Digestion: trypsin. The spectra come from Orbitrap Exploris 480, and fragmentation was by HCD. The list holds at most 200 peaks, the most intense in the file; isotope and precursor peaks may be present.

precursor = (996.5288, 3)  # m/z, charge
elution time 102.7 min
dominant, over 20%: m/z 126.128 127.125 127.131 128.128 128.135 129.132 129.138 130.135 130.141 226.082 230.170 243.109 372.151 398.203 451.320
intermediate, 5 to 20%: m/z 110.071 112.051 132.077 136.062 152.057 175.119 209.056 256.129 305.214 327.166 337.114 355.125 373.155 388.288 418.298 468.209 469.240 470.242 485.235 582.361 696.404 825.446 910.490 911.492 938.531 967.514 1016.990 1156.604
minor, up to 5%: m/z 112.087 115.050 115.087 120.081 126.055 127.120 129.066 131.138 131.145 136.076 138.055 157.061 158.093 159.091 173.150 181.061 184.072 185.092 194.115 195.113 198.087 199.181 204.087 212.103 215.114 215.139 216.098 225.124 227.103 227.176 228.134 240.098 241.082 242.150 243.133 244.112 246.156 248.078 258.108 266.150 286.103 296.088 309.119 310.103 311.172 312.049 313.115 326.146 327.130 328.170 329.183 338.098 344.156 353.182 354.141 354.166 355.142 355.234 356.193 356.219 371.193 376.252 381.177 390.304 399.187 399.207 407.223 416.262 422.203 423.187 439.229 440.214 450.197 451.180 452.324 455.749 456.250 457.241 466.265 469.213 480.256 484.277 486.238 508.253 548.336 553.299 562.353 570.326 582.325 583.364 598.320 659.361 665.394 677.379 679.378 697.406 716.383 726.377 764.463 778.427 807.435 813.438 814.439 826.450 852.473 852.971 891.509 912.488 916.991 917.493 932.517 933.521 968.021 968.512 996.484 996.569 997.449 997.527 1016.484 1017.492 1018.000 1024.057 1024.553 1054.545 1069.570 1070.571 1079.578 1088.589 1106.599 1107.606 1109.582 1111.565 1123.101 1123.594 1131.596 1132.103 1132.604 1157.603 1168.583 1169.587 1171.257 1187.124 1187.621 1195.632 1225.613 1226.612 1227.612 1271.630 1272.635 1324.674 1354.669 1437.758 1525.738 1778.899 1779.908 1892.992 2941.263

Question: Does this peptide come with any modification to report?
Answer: Affirmative: a TMTpro tag on K12 and a TMTpro tag on K20.

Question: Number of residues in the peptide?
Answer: Residues: 20.

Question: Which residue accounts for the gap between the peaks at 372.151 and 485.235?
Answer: The two peaks differ by 113.084; this matches leucine or isoleucine (L/I), residue mass 113.084.

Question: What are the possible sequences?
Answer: NQELLQSQLTEK[TMTpro]DSMIENMK[TMTpro] (99%)

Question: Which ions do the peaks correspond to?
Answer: 126.128 = tag reporter, 127.120 = tag reporter, 127.125 = tag reporter, 127.131 = tag reporter, 128.128 = tag reporter, 128.135 = tag reporter, 129.132 = tag reporter, 129.138 = tag reporter, 130.135 = tag reporter, 130.141 = tag reporter, 131.138 = tag reporter, 131.145 = tag reporter, 198.087 = internal QS-H2O, 199.181 = internal LL-CO, 215.114 = a2+, 215.139 = internal LT, 216.098 = internal QS, 225.124 = internal EL-H2O, 226.082 = b2-NH3+, 227.176 = internal LL, 240.098 = internal QE-H2O, 242.150 = internal LQ, 243.109 = b2+, 243.133 = internal EL, 244.112 = b2+ isotope, 258.108 = internal QE, 305.214 = whole tag, 311.172 = internal LQS-H2O, 329.183 = internal LQS, 344.156 = a3+, 353.182 = internal QEL-H2O, 354.141 = b3-H2O+, 355.125 = b3-NH3+, 355.142 = b3-H2O+ isotope, 355.234 = internal LLQ, 356.219 = internal ELL, 371.193 = internal QEL, 372.151 = b3+, 373.155 = b3+ isotope, 451.320 = y1+, 452.324 = y1+ isotope, 457.241 = a4+, 468.209 = b4-NH3+, 469.213 = b4-NH3+ isotope, 484.277 = internal QELL, 485.235 = b4+, 486.238 = b4+ isotope, 548.336 = internal K[TMTpro]D, 562.353 = internal EK[TMTpro], 570.326 = a5+, 582.361 = y2+, 583.364 = y2+ isotope, 598.320 = b5+, 677.379 = internal EK[TMTpro]D, 679.378 = y3-NH3+, 696.404 = y3+, 697.406 = y3+ isotope, 726.377 = b6+, 778.427 = internal TEK[TMTpro]D, 807.435 = y4-H2O+, 825.446 = y4+, 826.450 = y4+ isotope, 852.473 = y9++, 852.971 = y9++ isotope, 916.991 = y10++, 917.493 = y10++ isotope, 938.531 = y5+, 967.514 = y11++, 968.021 = y11++ isotope, 1024.057 = y12++, 1024.553 = y12++ isotope, 1054.545 = b9+, 1069.570 = y6+, 1070.571 = y6+ isotope, 1079.578 = y13-NH3++, 1131.596 = y14++, 1132.103 = y14++ isotope, 1132.604 = y14++ 2nd isotope, 1156.604 = y7+, 1157.603 = y7+ isotope, 1187.124 = y15-NH3++, 1187.621 = y15-NH3++ isotope, 1195.632 = y15++, 1271.630 = y8+, 1272.635 = y8+ isotope

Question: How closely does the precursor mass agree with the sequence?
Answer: Calculated m/z: 996.5273; error: +1.5 ppm.

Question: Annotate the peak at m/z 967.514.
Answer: The annotation at m/z 967.514 is y11++, which stands for the last 11 residues (TEKDSMIENMK), charge 2+.

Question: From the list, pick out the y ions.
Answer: y1, y2, y3, y4, y5, y6, y7, y8, y9, y10, y11, y12, y14 and y15.

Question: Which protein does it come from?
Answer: General vesicular transport factor p115 (USO1, O60763), residues 745 to 764.